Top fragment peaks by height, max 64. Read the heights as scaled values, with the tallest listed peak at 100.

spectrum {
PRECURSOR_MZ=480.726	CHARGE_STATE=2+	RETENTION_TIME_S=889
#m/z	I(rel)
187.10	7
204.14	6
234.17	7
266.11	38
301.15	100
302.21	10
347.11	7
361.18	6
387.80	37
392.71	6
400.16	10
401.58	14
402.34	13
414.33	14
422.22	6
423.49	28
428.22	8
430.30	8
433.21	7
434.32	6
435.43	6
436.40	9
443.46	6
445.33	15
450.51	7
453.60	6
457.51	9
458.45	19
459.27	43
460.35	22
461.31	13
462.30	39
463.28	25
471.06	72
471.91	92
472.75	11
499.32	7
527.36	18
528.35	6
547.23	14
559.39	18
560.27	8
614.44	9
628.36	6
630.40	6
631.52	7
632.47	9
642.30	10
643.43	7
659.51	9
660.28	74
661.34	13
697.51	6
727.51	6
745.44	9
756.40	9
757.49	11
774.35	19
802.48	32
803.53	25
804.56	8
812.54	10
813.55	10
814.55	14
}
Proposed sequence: GEC(cam)EAIPGK, secure, 99%
Elemental formula: C39H65N11O15S
Calculated mass: 959.4382 Da
Bonds covered: 5 of 8
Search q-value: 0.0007
Source protein: Nitrate reductase alpha chain (narG, P42175)
Location: 866-874
Protein's organism: Bacillus subtilis
Precursor neutral mass: 959.437 Da
Identified fragments: 204.14 = y2, 301.15 = y3, 347.11 = b3, 387.80 = y7^2+, 414.33 = y4, 471.91 = prec-H2O^2+, 547.23 = b5, 614.44 = y6, 642.30 = b6-H2O, 660.28 = b6, 661.34 = b6 13C, 756.40 = y7-H2O, 774.35 = y7

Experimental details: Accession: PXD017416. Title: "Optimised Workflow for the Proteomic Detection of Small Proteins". Organism of origin: Bacillus subtilis subsp. subtilis str. 168. Enzyme: trypsin. Precursor fragmentation: CID. Fragment m/z values are accurate only to about 0.5.